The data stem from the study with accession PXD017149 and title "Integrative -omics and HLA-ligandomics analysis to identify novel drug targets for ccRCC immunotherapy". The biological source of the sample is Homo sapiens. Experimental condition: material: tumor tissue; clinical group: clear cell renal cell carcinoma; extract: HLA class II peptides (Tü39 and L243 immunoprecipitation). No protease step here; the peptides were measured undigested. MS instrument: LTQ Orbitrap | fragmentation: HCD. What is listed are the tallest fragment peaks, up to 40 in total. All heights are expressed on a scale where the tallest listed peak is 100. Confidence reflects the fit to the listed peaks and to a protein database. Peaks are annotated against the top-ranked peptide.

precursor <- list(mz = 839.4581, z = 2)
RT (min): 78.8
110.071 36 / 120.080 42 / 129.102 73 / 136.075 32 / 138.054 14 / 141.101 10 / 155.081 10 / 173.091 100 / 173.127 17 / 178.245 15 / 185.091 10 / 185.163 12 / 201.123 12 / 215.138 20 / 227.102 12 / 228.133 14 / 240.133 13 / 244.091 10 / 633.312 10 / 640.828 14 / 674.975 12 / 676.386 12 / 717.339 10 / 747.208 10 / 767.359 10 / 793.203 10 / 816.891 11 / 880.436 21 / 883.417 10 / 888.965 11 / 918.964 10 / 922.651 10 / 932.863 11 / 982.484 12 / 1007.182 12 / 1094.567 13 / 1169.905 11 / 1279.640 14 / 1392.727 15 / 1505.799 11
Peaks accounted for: 136.08 [imm(Y)], 155.08 [y2-H2O], 173.09 [y2], 767.36 [b7], 880.44 [b8], 1094.57 [b10], 1279.64 [b12], 1392.73 [b13], 1505.80 [b14]
Likeliest peptide: TSTYDKAITLQGLIPG
Confidence: 0.90
Mods: none | Molecular formula: C75H124N18O25 | Matched intensity: 32% | Backbone bonds with an ion: 6 of 15 | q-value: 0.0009 | Protein match: Receptor-type tyrosine-protein phosphatase eta (PTPRJ, Q12913) | Position in protein: 584-599 | Precursor neutral mass: 1676.902 Da | Residues whose order the peaks leave open: T1-A7, T9-L10, Q11-G12, P15-G16